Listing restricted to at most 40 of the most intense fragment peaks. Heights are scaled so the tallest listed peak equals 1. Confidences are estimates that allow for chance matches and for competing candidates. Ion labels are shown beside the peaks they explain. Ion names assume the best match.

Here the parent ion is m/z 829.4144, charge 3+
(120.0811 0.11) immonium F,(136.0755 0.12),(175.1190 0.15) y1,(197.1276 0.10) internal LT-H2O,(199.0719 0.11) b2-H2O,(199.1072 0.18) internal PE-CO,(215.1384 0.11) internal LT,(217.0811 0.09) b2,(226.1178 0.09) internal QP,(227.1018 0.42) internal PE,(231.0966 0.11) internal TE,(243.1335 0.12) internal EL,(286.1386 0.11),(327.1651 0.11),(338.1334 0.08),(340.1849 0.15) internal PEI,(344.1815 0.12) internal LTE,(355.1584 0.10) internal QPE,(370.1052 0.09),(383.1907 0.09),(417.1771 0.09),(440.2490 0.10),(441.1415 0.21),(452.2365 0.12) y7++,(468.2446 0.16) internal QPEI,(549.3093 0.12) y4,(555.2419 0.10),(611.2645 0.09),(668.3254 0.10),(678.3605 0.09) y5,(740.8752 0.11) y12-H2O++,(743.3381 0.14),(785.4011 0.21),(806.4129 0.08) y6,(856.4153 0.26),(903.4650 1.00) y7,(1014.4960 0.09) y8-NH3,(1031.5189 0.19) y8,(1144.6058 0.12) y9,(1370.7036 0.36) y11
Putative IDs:
  ESESLTELVQPEIQPQEFLNR: 0.90
Modifications: none | Elemental formula: C108H172N28O39 | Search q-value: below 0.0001 | Source protein: Caprin-2 (Caprin2, Q05A80) | Position in protein: 267-287 | Organism: Mus musculus | Measured neutral mass: 2485.221 Da

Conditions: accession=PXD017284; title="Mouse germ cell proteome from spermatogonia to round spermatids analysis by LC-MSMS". Derived from Mus musculus. Conditions of this sample: material: male germ cells; fraction: fraction 1. Proteins were digested with trypsin. The fragmentation method was HCD, and the measurements were made on Q Exactive HF.